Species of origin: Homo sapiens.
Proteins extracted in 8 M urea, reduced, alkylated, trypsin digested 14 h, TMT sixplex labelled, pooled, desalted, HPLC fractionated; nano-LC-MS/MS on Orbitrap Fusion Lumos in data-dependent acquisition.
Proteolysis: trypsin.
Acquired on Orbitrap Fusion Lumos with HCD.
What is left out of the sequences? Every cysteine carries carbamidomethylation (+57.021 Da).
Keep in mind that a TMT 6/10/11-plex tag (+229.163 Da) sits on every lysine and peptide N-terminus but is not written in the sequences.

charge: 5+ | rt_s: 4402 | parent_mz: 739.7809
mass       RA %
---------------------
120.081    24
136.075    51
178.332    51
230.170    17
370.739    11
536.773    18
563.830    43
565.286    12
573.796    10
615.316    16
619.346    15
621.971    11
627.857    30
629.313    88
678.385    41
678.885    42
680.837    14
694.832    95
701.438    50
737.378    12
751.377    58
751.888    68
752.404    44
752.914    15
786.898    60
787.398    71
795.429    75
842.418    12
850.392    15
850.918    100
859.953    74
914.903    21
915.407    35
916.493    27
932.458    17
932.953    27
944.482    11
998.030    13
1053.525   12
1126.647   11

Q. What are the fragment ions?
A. b14²⁺ (850.918); b11²⁺ (694.832); b10²⁺ (629.313); y12²⁺ (795.429); y13²⁺ (859.953); b13²⁺ isotope (787.398); b13²⁺ (786.898); b12²⁺ (751.377); imm Y (136.075); y8²⁺ (563.830); y10²⁺ isotope (678.885); y10²⁺ (678.385); y9²⁺ (627.857); y14²⁺ (916.493); b15²⁺ isotope (932.953); imm F (120.081); b8²⁺ (536.773); b15²⁺ (932.458); cleaved tag (230.170); y9-NH3²⁺ (619.346); y15²⁺ (998.030); b9²⁺ (565.286); b14-NH3²⁺ (842.418); b17²⁺ (1053.525); y4²⁺ (370.739); b7 (944.482); y8 (1126.647)

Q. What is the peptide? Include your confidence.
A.
- AYAANSHQGQMLAQYIESFTQGSIEAHKR	firm, 99%

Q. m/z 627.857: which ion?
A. The ion y9²⁺ gives the peak at m/z 627.857; it corresponds to the last 9 residues (QGSIEAHKR), charge 2+.